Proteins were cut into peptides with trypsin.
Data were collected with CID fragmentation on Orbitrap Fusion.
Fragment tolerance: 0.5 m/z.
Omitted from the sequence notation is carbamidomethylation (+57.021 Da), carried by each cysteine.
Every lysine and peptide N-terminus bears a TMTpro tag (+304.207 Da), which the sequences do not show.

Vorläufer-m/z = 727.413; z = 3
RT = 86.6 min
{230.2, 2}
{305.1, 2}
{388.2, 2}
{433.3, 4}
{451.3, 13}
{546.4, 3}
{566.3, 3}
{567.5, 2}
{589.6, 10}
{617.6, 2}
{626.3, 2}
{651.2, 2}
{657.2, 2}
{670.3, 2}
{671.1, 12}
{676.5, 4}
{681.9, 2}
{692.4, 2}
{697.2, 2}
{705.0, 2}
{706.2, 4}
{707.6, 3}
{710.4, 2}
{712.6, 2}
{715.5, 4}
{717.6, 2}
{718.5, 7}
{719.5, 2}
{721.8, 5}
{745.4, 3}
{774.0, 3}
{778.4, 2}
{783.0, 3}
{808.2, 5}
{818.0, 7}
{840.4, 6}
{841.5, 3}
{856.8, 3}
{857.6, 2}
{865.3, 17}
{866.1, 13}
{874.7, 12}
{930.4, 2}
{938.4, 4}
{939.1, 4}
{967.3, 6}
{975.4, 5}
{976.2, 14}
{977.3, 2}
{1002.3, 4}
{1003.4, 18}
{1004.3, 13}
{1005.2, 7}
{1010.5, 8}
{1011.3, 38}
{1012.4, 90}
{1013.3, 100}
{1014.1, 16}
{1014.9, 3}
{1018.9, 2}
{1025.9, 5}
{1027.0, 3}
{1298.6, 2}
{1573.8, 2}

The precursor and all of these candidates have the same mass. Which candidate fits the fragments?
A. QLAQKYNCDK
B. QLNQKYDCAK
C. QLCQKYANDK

A fits best.

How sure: almost certain
Peaks accounted for: 451.3 (y1+) | 566.3 (y2+) | 840.4 (y4+) | 1003.4 (y5+) | 718.5 (y6++) | 818.0 (y8++) | 874.7 (y9++) | 546.4 (b2+) | 745.4 (b4+) | 589.6 (b5++) | 671.1 (b6++) | 808.2 (b8++) | 865.3 (b9++ or y9-H2O++) | 841.5 (y4+ isotope) | 1004.3 (y5+ isotope)